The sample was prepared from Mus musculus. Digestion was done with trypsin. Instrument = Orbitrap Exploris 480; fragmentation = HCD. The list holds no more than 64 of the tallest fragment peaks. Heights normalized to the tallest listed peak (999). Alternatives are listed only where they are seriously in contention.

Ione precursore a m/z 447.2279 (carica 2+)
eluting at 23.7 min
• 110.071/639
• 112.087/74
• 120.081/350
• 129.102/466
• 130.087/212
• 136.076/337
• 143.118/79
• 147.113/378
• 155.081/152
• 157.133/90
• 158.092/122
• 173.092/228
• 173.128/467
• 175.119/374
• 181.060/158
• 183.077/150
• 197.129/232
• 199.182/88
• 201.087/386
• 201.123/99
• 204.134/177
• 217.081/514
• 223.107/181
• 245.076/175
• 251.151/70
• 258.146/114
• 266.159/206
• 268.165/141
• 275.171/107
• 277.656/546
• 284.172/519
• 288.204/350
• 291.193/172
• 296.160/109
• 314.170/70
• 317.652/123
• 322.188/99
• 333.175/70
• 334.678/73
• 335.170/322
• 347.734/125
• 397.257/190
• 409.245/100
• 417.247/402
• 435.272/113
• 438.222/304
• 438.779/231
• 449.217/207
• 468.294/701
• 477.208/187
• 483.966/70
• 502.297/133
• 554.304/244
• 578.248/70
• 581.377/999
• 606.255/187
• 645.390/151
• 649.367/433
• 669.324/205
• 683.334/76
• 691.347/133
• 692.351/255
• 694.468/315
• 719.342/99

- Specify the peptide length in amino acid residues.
  7 residues in total.

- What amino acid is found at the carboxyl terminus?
  R = arginine.

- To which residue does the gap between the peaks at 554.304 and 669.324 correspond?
  The gap comes to 115.020. The residue that fits is aspartate (D), residue mass 115.027.

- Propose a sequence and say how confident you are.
  [Gln->pyro-Glu]-QLDHELR [0.98]

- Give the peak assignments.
  immonium H at 110.071 | immonium R-NH3 at 112.087 | y1-NH3 at 158.092 | y1 at 175.119 | a2 at 197.129 | y4 2+ at 277.656 | y2 at 288.204 | y5 2+ at 335.170 | y3 at 417.247 | precursor-H2O 2+ at 438.222 | a4 at 449.217 | b4 at 477.208 | y4 at 554.304 | b5 at 606.255 | y5 at 669.324 | a6 at 691.347 | b6 at 719.342